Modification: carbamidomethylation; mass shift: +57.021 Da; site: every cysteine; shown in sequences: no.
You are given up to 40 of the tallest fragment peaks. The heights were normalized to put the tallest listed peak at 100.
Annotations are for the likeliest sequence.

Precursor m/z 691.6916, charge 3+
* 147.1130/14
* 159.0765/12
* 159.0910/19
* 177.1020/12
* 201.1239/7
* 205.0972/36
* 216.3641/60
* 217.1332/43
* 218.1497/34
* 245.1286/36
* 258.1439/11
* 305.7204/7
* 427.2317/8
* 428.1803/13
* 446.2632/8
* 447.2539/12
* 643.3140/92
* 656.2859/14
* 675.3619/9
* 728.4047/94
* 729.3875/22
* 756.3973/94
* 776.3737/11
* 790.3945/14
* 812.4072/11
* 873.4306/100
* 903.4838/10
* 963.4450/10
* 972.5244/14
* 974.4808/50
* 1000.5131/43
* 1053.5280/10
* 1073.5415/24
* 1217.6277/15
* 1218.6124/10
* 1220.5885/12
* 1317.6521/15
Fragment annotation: y1 at 147.1130, y2 at 218.1497, y4 at 446.2632, y7 at 776.3737, y8 at 873.4306, y9 at 974.4808, y10 at 1073.5415, y12 at 1317.6521, b6 at 643.3140, b7 at 756.3973, b8²⁺ at 427.2317, b9 at 1000.5131, y2-NH3 at 201.1239, a7 at 728.4047, a9 at 972.5244, PF-CO internal at 217.1332, PF internal at 245.1286, SVA internal at 258.1439, PSQD internal at 428.1803, PSQDLD internal at 656.2859
Assignment: DRSVANIPFVTPSQDLDAK
ID confidence: high, 99%
Mods: none; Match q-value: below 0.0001; Source protein: Phosphoserine aminotransferase (serC, Q8DSV3); Protein's organism: Streptococcus mutans; Residues the ladder does not order: D1-N6, S13-D15, L16-D17
Likely co-fragmented peptide: FGEDGYWGEKLDVEASAAK (3+), giving b2 at 205.0972, y5 at 447.2539, y7 at 675.3619, y8 at 790.3945, y12 at 1217.6277

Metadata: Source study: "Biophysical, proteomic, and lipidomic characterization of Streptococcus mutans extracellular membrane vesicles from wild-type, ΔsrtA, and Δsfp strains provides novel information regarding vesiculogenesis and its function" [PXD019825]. The sample was obtained from Streptococcus mutans serotype C. Experimental condition: material: cytoplasmic membrane; medium: Terleckyj defined medium; genotype: sfp deletion. Protease: trypsin. Instrument of acquisition: Q Exactive HF.